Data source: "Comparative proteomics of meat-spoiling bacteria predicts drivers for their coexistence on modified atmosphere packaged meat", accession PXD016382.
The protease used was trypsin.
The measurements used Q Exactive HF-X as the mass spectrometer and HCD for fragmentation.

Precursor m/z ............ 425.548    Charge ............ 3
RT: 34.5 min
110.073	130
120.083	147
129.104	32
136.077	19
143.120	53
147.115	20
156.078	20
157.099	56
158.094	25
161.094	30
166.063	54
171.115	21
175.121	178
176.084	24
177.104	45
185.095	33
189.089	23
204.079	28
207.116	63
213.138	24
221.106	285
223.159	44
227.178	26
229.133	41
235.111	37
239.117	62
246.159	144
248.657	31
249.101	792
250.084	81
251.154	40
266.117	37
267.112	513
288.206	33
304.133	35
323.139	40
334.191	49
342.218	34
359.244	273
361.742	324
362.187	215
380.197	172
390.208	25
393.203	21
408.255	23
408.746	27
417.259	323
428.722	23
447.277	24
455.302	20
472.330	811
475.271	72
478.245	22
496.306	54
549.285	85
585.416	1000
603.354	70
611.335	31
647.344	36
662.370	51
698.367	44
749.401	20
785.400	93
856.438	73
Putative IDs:
* PSSFASSDAHLR	probable
PTMs: none; Calculated monoisotopic mass: 1273.6051 Da; Share of listed intensity explained: 14%; Cleavages seen: 9 of 11; Protein match: Amino acid permease (KII88_07015, A0AB35G0R5); Taxon: Leuconostoc gelidum; Residues the ladder does not order: P1-S2, S3-F4
Annotation: imm. H at 110.07, imm. F at 120.08, a2 at 157.10, y1-NH3 at 158.09, y1 at 175.12, b2 at 185.10, y3++ at 213.14, y4++ at 248.66, y2 at 288.21, y7++ at 393.20, y8++ at 428.72, y4 at 496.31, y5 at 611.34, y6 at 698.37, y7 at 785.40, y8 at 856.44